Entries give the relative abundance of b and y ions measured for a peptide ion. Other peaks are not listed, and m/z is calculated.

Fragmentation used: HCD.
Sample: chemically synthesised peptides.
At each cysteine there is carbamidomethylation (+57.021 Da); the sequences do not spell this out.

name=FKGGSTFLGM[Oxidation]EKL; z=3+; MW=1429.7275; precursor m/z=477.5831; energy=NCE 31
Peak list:
132.102|5 = y1
260.197|15 = y2
276.171|6 = b2
297.152|3 = y5(2+)
353.694|13 = y6(2+)
389.239|9 = y3
427.228|2 = y7(2+)
477.246|7 = b5
536.275|10 = y4
578.293|35 = b6
593.296|100 = y5
706.380|39 = y6
725.362|40 = b7
838.446|2 = b8
853.449|4 = y7
895.467|1 = b9

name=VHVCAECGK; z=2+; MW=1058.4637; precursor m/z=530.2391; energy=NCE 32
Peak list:
147.113|4 = y1
204.134|7 = y2
237.135|94 = b2
336.203|23 = b3
364.165|19 = y3
480.705|99 = y8(2+)
493.208|6 = y4
496.234|3 = b4
564.245|11 = y5
567.271|2 = b5
696.313|4 = b6
724.275|53 = y6
823.344|100 = y7
856.344|1 = b7
913.365|1 = b8
960.403|3 = y8

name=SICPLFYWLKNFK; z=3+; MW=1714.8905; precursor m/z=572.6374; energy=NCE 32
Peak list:
147.113|23 = y1
201.123|64 = b2
294.181|21 = y2
361.154|24 = b3
408.224|43 = y3
418.245|9 = y6(2+)
499.777|15 = y7(2+)
536.319|50 = y4
573.311|70 = y8(2+)
629.853|40 = y9(2+)
649.403|42 = y5
678.379|97 = y10(2+)
758.394|100 = y11(2+)
835.482|54 = y6
998.546|78 = y7
1145.614|66 = y8
1258.698|17 = y9

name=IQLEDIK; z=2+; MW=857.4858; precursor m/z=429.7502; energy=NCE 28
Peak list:
147.113|13 = y1
242.150|43 = b2
260.197|47 = y2
355.234|4 = b3
373.208|4 = y6(2+)
375.224|9 = y3
504.266|13 = y4
599.304|6 = b5
617.350|100 = y5
745.409|43 = y6

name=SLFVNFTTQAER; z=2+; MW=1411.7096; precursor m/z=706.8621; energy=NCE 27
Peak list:
175.119|7 = y1
201.123|35 = b2
304.162|5 = y2
348.192|62 = b3
375.199|9 = y3
447.260|11 = b4
483.736|3 = y8(2+)
503.257|8 = y4
533.270|2 = y9(2+)
561.303|3 = b5
604.305|21 = y5
606.804|9 = y10(2+)
663.346|2 = y11(2+)
705.353|50 = y6
708.372|4 = b6
809.419|1 = b7
852.421|39 = y7
966.464|100 = y8
1065.532|42 = y9
1212.601|19 = y10

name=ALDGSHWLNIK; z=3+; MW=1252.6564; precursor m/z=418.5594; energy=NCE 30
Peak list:
147.113|63 = y1
185.128|26 = b2
260.197|23 = y2
374.240|19 = y3
405.735|42 = y6(2+)
449.251|13 = y7(2+)
477.761|47 = y8(2+)
487.324|24 = y4
535.275|100 = y9(2+)
591.817|19 = y10(2+)
673.403|49 = y5
954.516|3 = y8

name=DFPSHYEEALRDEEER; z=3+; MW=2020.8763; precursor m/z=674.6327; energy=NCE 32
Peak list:
175.119|13 = y1
263.103|11 = b2
304.162|25 = y2
360.155|1 = b3
433.204|4 = y3
509.252|9 = y8(2+)
562.247|8 = y4
573.773|9 = y9(2+)
584.246|1 = b5
638.294|17 = y10(2+)
677.274|4 = y5
719.826|56 = y11(2+)
788.355|37 = y12(2+)
831.871|49 = y13(2+)
833.375|4 = y6
859.868|4 = b14(2+)
880.398|100 = y14(2+)

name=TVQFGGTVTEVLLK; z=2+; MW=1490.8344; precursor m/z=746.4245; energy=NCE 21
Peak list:
147.113|6 = y1
201.123|18 = b2
260.197|6 = y2
329.182|38 = b3
373.281|6 = y3
472.349|3 = y4
476.250|16 = b4
533.272|6 = b5
590.293|2 = b6
601.392|3 = y5
646.366|100 = y12(2+)
691.341|3 = b7
695.901|3 = y13(2+)
702.440|12 = y6
790.409|2 = b8
801.508|8 = y7
902.556|5 = y8
959.577|14 = y9
1016.599|40 = y10
1119.568|2 = b11
1163.667|44 = y11
1232.652|2 = b12
1291.726|14 = y12
1345.736|2 = b13

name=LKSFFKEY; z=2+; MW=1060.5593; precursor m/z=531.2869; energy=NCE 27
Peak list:
182.081|27 = y1
242.186|36 = b2
311.124|2 = y2
329.218|6 = b3
439.219|18 = y3
440.750|8 = b7(2+)
474.745|40 = y7(2+)
476.287|2 = b4
586.287|13 = y4
623.355|3 = b5
733.356|11 = y5
751.450|6 = b6
820.388|100 = y6
880.493|6 = b7
948.483|7 = y7

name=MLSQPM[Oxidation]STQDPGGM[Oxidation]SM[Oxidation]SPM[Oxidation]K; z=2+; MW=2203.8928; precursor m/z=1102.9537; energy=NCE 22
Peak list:
245.132|4 = b2
460.222|11 = b4
478.233|4 = y4
704.311|4 = b6
873.346|100 = y16(2+)
937.375|14 = y17(2+)
980.891|29 = y18(2+)
1020.449|7 = b9
1070.432|57 = y10
1135.476|43 = b10
1185.458|11 = y11
1313.517|7 = y12
1501.597|7 = y14
1745.685|14 = y16

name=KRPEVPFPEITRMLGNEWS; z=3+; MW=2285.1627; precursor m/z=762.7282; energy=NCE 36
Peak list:
106.050|7 = y1
285.203|11 = b2
292.129|20 = y2
305.687|2 = b5(2+)
354.214|19 = b6(2+)
382.256|1 = b3
427.748|11 = b7(2+)
476.274|3 = b8(2+)
511.299|11 = b4
540.795|5 = b9(2+)
597.338|4 = b10(2+)
610.367|18 = b5
707.420|4 = b6
725.912|13 = b12(2+)
791.432|8 = b13(2+)
847.974|15 = b14(2+)
854.488|30 = b7
876.485|7 = b15(2+)
933.506|27 = b16(2+)
992.462|2 = y8
998.028|100 = b17(2+)
1080.584|6 = b9
1093.510|4 = y9
1206.594|3 = y10
1432.689|3 = y12

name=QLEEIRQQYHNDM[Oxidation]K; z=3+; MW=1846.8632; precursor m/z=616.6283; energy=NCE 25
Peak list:
147.113|12 = y1
242.150|12 = b2
294.148|53 = y2
618.283|12 = y9(2+)
674.825|24 = y10(2+)
739.346|24 = y11(2+)
777.868|29 = b12(2+)
803.868|100 = y12(2+)
860.410|24 = y13(2+)

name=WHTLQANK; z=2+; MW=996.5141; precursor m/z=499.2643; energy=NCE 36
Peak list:
147.113|28 = y1
261.156|29 = y2
324.146|100 = b2
332.193|24 = y3
406.225|25 = y7(2+)
425.193|16 = b3
460.251|12 = y4
538.277|8 = b4
573.336|16 = y5
666.336|10 = b5
674.383|49 = y6
737.373|5 = b6
811.442|12 = y7
851.416|2 = b7